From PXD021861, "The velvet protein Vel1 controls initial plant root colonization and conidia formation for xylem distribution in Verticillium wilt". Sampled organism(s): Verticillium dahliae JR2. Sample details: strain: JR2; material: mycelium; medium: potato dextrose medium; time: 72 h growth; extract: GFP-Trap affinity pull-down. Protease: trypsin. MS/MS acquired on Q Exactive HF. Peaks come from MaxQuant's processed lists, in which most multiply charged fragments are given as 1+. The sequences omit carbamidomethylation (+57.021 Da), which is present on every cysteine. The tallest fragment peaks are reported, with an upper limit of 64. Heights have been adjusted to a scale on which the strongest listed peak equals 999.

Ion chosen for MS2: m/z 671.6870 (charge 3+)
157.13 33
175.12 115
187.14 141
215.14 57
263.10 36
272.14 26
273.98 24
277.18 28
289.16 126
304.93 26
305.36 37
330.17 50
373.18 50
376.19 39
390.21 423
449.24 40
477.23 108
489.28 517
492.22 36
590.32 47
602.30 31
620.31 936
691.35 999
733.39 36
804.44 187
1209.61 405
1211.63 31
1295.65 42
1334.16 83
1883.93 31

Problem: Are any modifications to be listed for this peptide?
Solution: No, none.

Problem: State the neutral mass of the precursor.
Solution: From (m/z − 1.00728) × 3 we get 2012.039 Da.

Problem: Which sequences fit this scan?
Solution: ITDFIKFDTGAIAMVTGGR
Assignment confidence: 0.99

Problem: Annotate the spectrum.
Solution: 175.12 -> y1; 187.14 -> a2; 215.14 -> b2; 263.10 -> int. DF; 272.14 -> y3-17; 289.16 -> y3; 330.17 -> b3; 373.18 -> y4-17; 376.19 -> int. DFI; 390.21 -> y4; 449.24 -> a4; 477.23 -> b4; 489.28 -> y5; 590.32 -> b5; 602.30 -> y6-18; 620.31 -> y6; 691.35 -> y7; 804.44 -> y8; 1209.61 -> b11; 1295.65 -> y13

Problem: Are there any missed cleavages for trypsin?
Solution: It contains 1, located after K6.